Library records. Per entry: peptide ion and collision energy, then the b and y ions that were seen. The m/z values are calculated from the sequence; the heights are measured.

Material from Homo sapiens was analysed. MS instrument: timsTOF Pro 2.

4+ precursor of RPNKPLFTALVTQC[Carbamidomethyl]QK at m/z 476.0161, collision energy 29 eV
254.161=34 b2+
297.180=46 b5++
368.204=48 b3+
427.256=53 b7++
435.202=70 y3+
477.780=61 b8++
496.299=59 b4+
513.298=39 b9++
563.261=100 y4+
569.840=59 b10++
593.352=26 b5+
598.311=40 y10++
664.308=76 y5+
669.898=56 b12++
763.377=39 y6+
853.504=34 b7+
1025.589=42 b9+
1138.673=29 b10+

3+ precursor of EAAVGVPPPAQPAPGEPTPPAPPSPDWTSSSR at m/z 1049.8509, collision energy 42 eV
218.611=8 y4++
272.124=67 b3+
428.214=60 b5+
527.282=65 b6+
608.783=77 y11++
624.335=8 b7+
741.355=100 y14++
818.441=64 b9+
840.405=69 y16++
981.963=66 y19++
1066.008=50 y21++
1165.556=77 y23++
1185.626=37 b13+
1216.559=9 y11+
1262.609=54 y25++
1311.135=32 y26++
1384.649=44 y13+

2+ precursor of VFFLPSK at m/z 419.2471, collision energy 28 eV
234.145=28 y2+
331.198=100 y3+
394.213=13 b3+
444.282=54 y4+
591.350=49 y5+
604.349=24 b5+
738.419=49 y6+

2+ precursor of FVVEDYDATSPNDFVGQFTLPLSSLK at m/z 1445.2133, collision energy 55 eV
644.398=100 y6+
753.345=24 b6+
757.482=22 y7+
858.529=16 y8+
868.372=45 b7+
939.409=40 b8+
1040.457=27 b9+
1127.489=23 b10+
1338.585=22 b12+

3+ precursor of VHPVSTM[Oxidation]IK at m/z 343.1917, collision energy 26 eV
334.187=100 b3+
407.232=100 y3+
595.312=69 y5+
694.380=80 y6+
791.433=68 y7+

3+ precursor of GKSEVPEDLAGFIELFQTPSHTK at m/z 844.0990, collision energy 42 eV
472.251=42 y4+
501.267=72 b5+
529.785=38 y9++
542.269=100 b11++
569.304=23 y5+
594.306=79 y10++
615.804=96 b12++
670.352=88 y6+
672.346=77 b13++
727.362=48 b7+
736.867=71 b14++
752.893=16 y13++
788.412=50 y14++
798.410=56 y7+
842.389=34 b8+
844.954=65 y15++
945.479=39 y8+
955.473=50 b9+
1015.515=55 y18++
1026.510=57 b10+
1058.563=48 y9+
1083.532=19 b11+
1129.571=49 y20++
1142.068=65 b21++
1173.087=38 y21++
1187.605=57 y10+
1230.600=43 b12+
1300.690=39 y11+
1343.684=8 b13+

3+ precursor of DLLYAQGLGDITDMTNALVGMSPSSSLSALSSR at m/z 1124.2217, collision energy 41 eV
505.266=50 b4+
620.336=59 y6+
683.835=77 y14++
733.369=84 y15++
761.383=37 b7+
931.488=100 b9+
932.975=66 y19++
1046.515=70 b10+
1220.588=9 y24++
1366.663=82 y14+
1375.674=63 b13+

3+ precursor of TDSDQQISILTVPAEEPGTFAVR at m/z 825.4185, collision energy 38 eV
587.299=99 y11++
675.258=73 b6+
743.899=65 y14++
747.415=81 y7+
788.342=41 b7+
875.374=40 b8+
876.457=52 y8+
988.458=8 b9+
1005.500=100 y9+
1076.537=24 y10+
1173.590=65 y11+

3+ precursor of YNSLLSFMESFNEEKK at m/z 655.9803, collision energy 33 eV
365.146=64 b3+
404.250=48 y3+
478.230=39 b4+
505.743=40 y8++
571.263=53 y9++
644.798=5 y10++
647.336=28 y5+
688.314=81 y11++
744.856=100 y12++
794.404=34 y6+
801.398=50 y13++
825.414=29 b7+
844.914=61 y14++
881.436=49 y7+
901.935=53 y15++
1010.479=28 y8+
1141.519=23 y9+
1288.588=22 y10+
1375.620=24 y11+

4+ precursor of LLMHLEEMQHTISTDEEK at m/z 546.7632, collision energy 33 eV
276.155=47 y2+
311.140=67 y5++
405.198=53 y3+
495.275=56 b4+
520.225=28 y4+
530.251=44 y9++
594.281=50 y10++
608.359=34 b5+
621.273=51 y5+
631.805=49 b10++
659.801=71 y11++
708.305=61 y6+
737.401=40 b6+
788.843=53 y13++
821.389=100 y7+
845.385=49 y14++
866.444=33 b7+
913.915=74 y15++
922.436=76 y8+
997.485=34 b8+
1059.495=30 y9+
1125.543=29 b9+
1689.764=62 y14+

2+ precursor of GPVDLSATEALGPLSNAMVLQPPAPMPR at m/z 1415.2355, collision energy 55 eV
482.261=60 b5+
571.302=56 y5+
765.408=100 y7+
870.420=45 b9+
941.457=50 b10+
1054.542=26 b11+
1105.619=43 y10+
1111.563=72 b12+

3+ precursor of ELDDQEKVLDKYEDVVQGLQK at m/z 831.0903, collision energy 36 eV
388.255=4 y3+
473.188=49 b4+
573.336=94 y5+
589.806=12 y10++
593.285=43 b10++
601.246=24 b5+
653.854=33 y11++
657.333=21 b11++
672.404=100 y6+
711.367=42 y12++
730.289=20 b6+
738.865=79 b12++
767.909=37 y13++
771.472=25 y7+
803.386=27 b13++
817.443=33 y14++
860.899=33 b14++
881.491=46 y15++
886.499=55 y8+
910.433=33 b15++
946.012=40 y16++
957.452=31 b8+
959.968=40 b16++
1010.042=65 y17++
1015.542=17 y9+
1023.997=21 b17++
1052.508=31 b18++
1067.555=40 y18++
1070.536=23 b9+
1125.068=12 y19++
1173.079=13 b20++
1178.605=36 y10+
1185.563=4 b10+
1313.658=40 b11+

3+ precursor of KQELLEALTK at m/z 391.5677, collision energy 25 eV
248.160=36 y2+
257.161=60 b2+
361.245=29 y3+
386.203=73 b3+
432.282=44 y4+
499.287=100 b4+
561.324=90 y5+
612.372=53 b5+
674.408=46 y6+
741.414=33 b6+
787.492=32 y7+
812.451=25 b7+